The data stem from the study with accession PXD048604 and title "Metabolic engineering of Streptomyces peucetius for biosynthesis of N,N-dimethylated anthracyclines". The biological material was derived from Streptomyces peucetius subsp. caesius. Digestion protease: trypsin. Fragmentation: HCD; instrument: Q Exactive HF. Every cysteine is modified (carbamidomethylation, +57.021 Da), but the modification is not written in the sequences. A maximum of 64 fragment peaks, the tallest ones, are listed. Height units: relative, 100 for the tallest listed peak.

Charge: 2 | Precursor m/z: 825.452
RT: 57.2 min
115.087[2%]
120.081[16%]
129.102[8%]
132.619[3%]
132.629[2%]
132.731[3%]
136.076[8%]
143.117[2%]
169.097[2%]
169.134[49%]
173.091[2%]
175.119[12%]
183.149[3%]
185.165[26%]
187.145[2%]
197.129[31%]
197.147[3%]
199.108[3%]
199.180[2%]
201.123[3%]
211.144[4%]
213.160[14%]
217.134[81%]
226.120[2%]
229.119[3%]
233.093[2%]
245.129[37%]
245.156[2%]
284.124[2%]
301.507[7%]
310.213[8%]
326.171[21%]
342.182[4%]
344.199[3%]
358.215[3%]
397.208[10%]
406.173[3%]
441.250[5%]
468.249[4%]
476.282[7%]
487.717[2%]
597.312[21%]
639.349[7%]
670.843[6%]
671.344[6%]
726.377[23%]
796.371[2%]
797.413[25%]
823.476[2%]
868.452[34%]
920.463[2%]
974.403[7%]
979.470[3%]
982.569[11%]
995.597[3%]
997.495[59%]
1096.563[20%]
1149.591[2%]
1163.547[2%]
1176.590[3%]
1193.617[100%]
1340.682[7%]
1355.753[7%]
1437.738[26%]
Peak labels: [(175.119, "y1 +R"), (476.282, "y4 +STL"), (639.349, "y5 +Y"), (726.377, "y6 +S"), (797.413, "y7 +A"), (868.452, "y8 +A"), (997.495, "y9 +E"), (1096.563, "y10 +V"), (1193.617, "y11 +P"), (597.312, "y11++"), (1340.682, "y12 +F"), (670.843, "y12++"), (1437.738, "y13 +P"), (213.160, "b2 +IV"), (310.213, "b3 +P"), (1176.590, "y11-NH3"), (185.165, "a2"), (169.134, "int. VP-CO"), (197.129, "int. VP"), (201.123, "int. VE-CO"), (217.134, "int. PF-CO"), (229.119, "int. VE"), (245.129, "int. PF"), (326.171, "int. PVE"), (342.182, "int. PFP"), (344.199, "int. VPF"), (397.208, "int. PVEA"), (441.250, "int. VPFP"), (468.249, "int. PVEAA"), (120.081, "immonium F"), (136.076, "immonium Y"), (671.344, "y12++ iso1")]
Ranked matches:
- IVPFPVEAASYSTLR (0.99)
Modifications: none
Cleavages seen: 11 of 14
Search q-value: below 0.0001
Source protein: Tricorn protease homolog (OGH68_11550, A0ABY6I7V6)
Location: 556-570
Organism: Streptomyces peucetius